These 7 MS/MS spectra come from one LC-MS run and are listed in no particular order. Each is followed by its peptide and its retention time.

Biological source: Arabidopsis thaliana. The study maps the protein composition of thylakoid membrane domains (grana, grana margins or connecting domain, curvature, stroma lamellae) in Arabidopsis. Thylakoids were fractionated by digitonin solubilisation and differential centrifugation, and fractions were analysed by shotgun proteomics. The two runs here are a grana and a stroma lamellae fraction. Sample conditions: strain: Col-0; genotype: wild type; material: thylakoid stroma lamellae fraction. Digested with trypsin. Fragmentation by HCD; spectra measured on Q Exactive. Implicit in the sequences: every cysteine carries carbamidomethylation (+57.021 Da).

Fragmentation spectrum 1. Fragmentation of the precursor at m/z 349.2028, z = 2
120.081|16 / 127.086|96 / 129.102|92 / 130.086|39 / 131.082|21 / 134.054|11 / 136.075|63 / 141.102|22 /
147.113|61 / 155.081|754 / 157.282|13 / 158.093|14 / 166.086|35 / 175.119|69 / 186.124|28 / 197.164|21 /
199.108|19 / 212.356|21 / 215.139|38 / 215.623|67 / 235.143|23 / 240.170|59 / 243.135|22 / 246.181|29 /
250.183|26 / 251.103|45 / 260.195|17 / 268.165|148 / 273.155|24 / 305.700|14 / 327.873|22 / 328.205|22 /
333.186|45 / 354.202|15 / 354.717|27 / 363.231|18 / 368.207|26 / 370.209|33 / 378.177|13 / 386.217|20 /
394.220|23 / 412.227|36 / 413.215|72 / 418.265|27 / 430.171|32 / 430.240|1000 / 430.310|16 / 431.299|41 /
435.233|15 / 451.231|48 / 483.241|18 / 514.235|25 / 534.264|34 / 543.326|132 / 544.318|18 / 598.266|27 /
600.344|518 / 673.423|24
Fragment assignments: 127.086 = a2 | 155.081 = b2 | 158.093 = y1-NH3 | 175.119 = y1 | 199.108 = internal PT | 215.623 = y4^2 | 240.170 = a3 | 268.165 = b3 | 333.186 = y3 | 412.227 = y4-H2O | 413.215 = y4-NH3 | 430.240 = y4 | 543.326 = y5 | 600.344 = y6
Plausible peptides: {"PGLPTGR": "98%"}
Recorded at 13.2 min

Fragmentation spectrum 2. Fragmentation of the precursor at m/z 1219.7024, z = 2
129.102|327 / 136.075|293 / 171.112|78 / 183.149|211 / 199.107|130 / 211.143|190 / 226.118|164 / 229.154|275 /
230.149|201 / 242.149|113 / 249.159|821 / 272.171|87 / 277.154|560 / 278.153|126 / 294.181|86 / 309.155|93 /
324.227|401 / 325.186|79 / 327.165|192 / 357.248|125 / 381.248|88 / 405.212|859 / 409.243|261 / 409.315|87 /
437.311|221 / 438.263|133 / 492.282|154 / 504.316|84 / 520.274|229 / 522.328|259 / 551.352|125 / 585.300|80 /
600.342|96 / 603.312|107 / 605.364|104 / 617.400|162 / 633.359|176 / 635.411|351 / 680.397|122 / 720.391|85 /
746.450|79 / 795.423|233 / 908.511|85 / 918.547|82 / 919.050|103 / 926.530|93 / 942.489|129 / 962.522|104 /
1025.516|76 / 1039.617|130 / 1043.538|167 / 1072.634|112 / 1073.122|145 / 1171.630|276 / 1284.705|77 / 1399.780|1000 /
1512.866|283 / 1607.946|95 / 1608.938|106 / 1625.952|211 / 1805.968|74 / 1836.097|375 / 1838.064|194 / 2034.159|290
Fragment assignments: 136.075 = Y immonium | 171.112 = internal PT-CO | 199.107 = internal PT | 211.143 = y2-H2O | 226.118 = internal QP | 229.154 = y2 | 230.149 = internal TK | 242.149 = internal IQ | 249.159 = a2 | 277.154 = b2 | 309.155 = internal QPT-H2O | 324.227 = internal PIL | 325.186 = internal PIN | 327.165 = internal QPT | 357.248 = y3 | 405.212 = b3 | 409.243 = internal PTPI | 437.311 = internal PILL | 522.328 = internal PTPIL | 551.352 = internal PINIL | 585.300 = b5-H2O | 603.312 = b5 | 605.364 = y5 | 635.411 = internal PTPILL | 680.397 = internal PINILE | 720.391 = y6 | 918.547 = y16^2 | 919.050 = y16^2 isotope | 926.530 = b8 | 962.522 = y8 | 1039.617 = b9 | 1171.630 = y10-H2O | 1399.780 = y12 | 1512.866 = y13 | 1607.946 = y14-H2O | 1608.938 = y14-H2O isotope | 1625.952 = y14 | 1836.097 = y16
Plausible peptides: {"YIQPTPILLPINILEDFTKPL": "98%"}
Recorded at 67.1 min

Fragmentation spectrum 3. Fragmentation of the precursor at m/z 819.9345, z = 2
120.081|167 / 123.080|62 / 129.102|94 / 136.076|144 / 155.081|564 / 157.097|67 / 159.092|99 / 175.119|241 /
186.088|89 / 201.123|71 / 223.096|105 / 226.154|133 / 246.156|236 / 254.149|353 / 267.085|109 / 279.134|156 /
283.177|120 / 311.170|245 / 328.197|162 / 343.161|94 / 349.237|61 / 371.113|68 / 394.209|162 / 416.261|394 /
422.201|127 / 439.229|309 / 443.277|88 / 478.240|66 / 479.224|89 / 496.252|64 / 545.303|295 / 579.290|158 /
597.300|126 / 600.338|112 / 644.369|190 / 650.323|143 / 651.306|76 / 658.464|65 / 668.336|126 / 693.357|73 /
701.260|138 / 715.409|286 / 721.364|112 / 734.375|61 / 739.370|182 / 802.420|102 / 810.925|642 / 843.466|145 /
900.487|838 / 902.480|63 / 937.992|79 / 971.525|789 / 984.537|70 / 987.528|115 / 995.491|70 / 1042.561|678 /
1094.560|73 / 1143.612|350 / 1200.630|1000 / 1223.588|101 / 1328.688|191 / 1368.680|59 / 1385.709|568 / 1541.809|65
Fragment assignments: 129.102 = internal GV-CO | 155.081 = b2 | 157.097 = internal GV | 175.119 = y1 | 186.088 = internal GQ | 226.154 = a3 | 246.156 = y2 | 254.149 = b3 | 283.177 = a4 | 311.170 = b4 | 416.261 = y4 | 422.201 = b5-NH3 | 439.229 = b5 | 478.240 = b6-H2O | 479.224 = b6-NH3 | 496.252 = b6 | 545.303 = y5 | 579.290 = b7-H2O | 597.300 = b7 | 644.369 = y6 | 650.323 = b8-H2O | 651.306 = b8-NH3 | 668.336 = b8 | 693.357 = y15^2 | 715.409 = y7 | 721.364 = b9-H2O | 734.375 = y16-NH3^2 | 739.370 = b9 | 810.925 = precursor-H2O^2 | 843.466 = y8 | 900.487 = y9 | 971.525 = y10 | 995.491 = b12 | 1042.561 = y11 | 1094.560 = b13 | 1143.612 = y12 | 1200.630 = y13 | 1223.588 = b14 | 1328.688 = y14 | 1368.680 = y15-NH3 | 1385.709 = y15 | 1541.809 = y17
Plausible peptides: {"PGVGQGTAAGQAVEGIAR": "99%"}
Recorded at 68.1 min

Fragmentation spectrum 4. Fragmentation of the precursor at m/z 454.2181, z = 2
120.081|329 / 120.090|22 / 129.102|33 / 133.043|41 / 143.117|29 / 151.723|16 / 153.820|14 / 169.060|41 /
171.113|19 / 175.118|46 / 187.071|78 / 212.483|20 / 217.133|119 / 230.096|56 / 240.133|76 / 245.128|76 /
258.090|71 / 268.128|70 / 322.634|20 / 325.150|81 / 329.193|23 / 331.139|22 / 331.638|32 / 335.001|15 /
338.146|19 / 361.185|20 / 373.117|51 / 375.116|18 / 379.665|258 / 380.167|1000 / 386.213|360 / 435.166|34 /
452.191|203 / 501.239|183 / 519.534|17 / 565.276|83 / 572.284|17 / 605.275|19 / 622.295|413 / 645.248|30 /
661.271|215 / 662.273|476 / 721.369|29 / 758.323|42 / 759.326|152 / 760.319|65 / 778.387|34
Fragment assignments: 169.060 = b2-H2O | 175.118 = y1 | 187.071 = b2 | 268.128 = b3-H2O | 325.150 = b4-H2O | 338.146 = y2 | 361.185 = y6^2 | 435.166 = y3-NH3 | 452.191 = y3 | 565.276 = y4 | 605.275 = y5-NH3 | 622.295 = y5 | 721.369 = y6 | 778.387 = y7
Plausible peptides: {"EGVGLNM[Dioxidation]R": "90%"}
Recorded at 15.0 min

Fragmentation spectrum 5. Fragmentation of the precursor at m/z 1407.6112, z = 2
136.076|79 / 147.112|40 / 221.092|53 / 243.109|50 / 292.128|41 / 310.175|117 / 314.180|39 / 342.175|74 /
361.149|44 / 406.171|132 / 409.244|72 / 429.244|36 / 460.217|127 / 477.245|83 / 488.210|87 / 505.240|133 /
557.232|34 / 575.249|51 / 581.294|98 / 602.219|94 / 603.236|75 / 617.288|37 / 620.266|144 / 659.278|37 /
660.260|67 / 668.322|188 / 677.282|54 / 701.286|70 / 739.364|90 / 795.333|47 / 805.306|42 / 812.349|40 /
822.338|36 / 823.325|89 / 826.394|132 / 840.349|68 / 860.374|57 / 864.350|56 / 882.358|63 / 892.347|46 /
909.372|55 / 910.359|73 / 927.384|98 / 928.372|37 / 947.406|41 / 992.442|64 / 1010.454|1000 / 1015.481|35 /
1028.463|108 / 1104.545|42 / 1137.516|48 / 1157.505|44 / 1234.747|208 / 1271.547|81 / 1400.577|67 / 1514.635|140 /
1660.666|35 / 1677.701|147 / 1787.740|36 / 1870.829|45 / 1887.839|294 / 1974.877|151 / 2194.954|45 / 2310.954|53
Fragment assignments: 136.076 = Y immonium | 147.112 = y1 | 221.092 = b2 | 243.109 = internal GAN | 292.128 = b3 | 310.175 = y2 | 342.175 = internal GANV | 361.149 = internal W[Oxidation]SA | 406.171 = b4 | 409.244 = y3 | 477.245 = a5 | 488.210 = b5-NH3 | 505.240 = b5 | 581.294 = y5 | 603.236 = b6-NH3 | 617.288 = internal PIYNE | 620.266 = b6 | 659.278 = b7-H2O | 660.260 = b7-NH3 | 668.322 = y6 | 677.282 = b7 | 739.364 = y7 | 822.338 = b8-H2O | 823.325 = b8-NH3 | 826.394 = y8 | 840.349 = b8 | 909.372 = b9-H2O | 910.359 = b9-NH3 | 927.384 = b9 | 1010.454 = y9-H2O | 1028.463 = y9 | 1137.516 = b11 | 1157.505 = y10 | 1271.547 = y11 | 1400.577 = y12 | 1514.635 = y13 | 1660.666 = y14-NH3 | 1677.701 = y14 | 1870.829 = y16-NH3 | 1887.839 = y16 | 1974.877 = y17 | 2194.954 = y19
Plausible peptides: {"YGANVDGYSPIYNENEW[Oxidation]SASGDVYK": "90%"}
Recorded at 34.9 min

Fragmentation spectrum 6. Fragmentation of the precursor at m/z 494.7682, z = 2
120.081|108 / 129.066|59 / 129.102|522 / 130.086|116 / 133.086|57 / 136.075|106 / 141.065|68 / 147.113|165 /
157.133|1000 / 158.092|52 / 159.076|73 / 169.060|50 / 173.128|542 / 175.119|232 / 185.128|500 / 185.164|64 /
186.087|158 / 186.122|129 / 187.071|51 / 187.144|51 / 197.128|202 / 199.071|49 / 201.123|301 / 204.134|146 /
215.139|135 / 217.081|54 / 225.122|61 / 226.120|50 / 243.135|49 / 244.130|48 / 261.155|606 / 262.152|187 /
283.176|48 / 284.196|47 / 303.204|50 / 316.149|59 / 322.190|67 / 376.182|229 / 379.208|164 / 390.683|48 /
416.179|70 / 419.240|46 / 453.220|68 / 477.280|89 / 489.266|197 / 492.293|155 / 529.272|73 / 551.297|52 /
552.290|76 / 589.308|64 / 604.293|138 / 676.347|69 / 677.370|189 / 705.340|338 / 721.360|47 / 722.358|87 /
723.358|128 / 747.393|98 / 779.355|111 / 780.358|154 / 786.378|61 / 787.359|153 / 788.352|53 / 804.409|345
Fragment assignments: 129.102 = y1-H2O | 130.086 = y1-NH3 | 147.113 = y1 | 157.133 = a2 | 185.128 = b2 | 244.130 = y2-NH3 | 261.155 = y2 | 284.196 = b3 | 316.149 = internal VTD | 376.182 = y3 | 489.266 = y4 | 604.293 = y5 | 705.340 = y6 | 804.409 = y7
Plausible peptides: {"AIVTDLN[Deamidated]NK": "95%"}
Recorded at 18.1 min

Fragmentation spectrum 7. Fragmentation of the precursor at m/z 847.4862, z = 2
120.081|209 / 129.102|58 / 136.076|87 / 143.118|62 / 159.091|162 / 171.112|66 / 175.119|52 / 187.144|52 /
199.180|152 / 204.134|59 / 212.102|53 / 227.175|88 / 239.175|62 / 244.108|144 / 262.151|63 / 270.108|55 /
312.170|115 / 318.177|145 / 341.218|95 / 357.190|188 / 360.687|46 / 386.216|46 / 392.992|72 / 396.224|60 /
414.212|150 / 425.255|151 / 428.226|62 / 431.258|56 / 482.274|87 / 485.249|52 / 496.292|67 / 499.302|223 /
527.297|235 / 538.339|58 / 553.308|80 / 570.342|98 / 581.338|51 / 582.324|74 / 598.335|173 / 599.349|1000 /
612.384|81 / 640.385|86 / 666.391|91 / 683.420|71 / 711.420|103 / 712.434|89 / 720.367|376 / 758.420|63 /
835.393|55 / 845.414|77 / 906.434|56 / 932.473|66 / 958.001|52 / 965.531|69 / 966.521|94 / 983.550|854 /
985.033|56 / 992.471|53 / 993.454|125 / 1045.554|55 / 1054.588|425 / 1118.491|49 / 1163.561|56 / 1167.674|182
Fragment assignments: 129.102 = y1-H2O | 143.118 = a2 | 159.091 = W immonium | 171.112 = b2 | 199.180 = internal LI-CO | 204.134 = y2 | 227.175 = internal LI | 244.108 = internal GW | 318.177 = y3 | 341.218 = b4 | 357.190 = internal IGW | 396.224 = internal PAIN | 428.226 = internal GWLA | 431.258 = y4 | 499.302 = a5 | 527.297 = b5 | 582.324 = y6-NH3 | 599.349 = y6 | 612.384 = a6 | 640.385 = b6 | 683.420 = a7 | 711.420 = b7 | 712.434 = y7 | 965.531 = y10-H2O | 966.521 = y10-NH3 | 983.550 = y10 | 1054.588 = y11 | 1167.674 = y12
Plausible peptides: {"GLIGWLAPSSIPAINGK": "99%"}
Recorded at 50.7 min